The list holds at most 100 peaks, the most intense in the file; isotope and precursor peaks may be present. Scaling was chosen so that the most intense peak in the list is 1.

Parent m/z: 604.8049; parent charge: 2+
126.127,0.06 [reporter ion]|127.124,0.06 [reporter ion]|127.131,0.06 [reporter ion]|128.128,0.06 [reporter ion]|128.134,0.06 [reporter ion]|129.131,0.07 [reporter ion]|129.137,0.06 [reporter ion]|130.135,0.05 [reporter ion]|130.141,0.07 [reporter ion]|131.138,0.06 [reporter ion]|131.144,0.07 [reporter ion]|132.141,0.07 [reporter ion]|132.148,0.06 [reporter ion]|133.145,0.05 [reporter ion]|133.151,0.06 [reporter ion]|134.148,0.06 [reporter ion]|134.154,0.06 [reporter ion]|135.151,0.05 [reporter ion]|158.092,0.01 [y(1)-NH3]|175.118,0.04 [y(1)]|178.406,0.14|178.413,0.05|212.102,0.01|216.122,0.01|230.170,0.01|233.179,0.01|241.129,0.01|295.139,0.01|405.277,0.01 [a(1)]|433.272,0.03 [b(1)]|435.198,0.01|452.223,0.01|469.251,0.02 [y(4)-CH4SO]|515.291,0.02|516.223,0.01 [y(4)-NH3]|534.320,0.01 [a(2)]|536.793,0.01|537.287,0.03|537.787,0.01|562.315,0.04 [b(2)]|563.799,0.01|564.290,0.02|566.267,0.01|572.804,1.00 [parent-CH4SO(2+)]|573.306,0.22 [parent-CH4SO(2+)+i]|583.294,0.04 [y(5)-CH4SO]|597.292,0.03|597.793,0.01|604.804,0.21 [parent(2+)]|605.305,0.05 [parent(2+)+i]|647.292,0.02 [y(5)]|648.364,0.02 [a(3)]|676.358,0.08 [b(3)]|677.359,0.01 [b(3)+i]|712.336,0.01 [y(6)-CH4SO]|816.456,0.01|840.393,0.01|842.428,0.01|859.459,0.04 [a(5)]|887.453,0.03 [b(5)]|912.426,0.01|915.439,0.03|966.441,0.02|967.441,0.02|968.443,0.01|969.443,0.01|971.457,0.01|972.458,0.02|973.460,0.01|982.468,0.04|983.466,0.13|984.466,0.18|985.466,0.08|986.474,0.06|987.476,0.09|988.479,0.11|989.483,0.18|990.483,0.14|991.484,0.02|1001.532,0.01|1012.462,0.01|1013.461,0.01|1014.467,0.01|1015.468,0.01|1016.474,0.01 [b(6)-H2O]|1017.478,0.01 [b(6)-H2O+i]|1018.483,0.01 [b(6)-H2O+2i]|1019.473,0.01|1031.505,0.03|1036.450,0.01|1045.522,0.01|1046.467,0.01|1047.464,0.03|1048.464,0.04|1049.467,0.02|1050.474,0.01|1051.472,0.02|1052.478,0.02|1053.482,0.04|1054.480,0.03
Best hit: [+304.2071]-QENPNM[+15.9949]R
Probability: 0.90
Modifications: a TMTpro tag on the N-terminus and oxidation on M6
Chemical formula: C42[13C]7H82N14[15N]2O17S
Precursor mass error: +1.0 ppm
Explained intensity: 61%
Cleavages seen: 5 of 6
Protein: Coiled-coil domain-containing protein 124 (CCDC124, Q96CT7)
Residues: 186-192

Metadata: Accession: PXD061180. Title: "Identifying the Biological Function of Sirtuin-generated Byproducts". Sample species: Homo sapiens. The sample: strain: HCT116; material: cell lysate; extract: soluble fraction after 48-58 °C heat gradient; multiplexed treatments: water control, O-acetyl-ADP-ribose, ADP-ribose, nicotinamide, NAD, AMP (1 mM each). Protein digestion was performed with trypsin. Fragmentation was carried out by HCD, with Orbitrap Fusion Lumos as the instrument.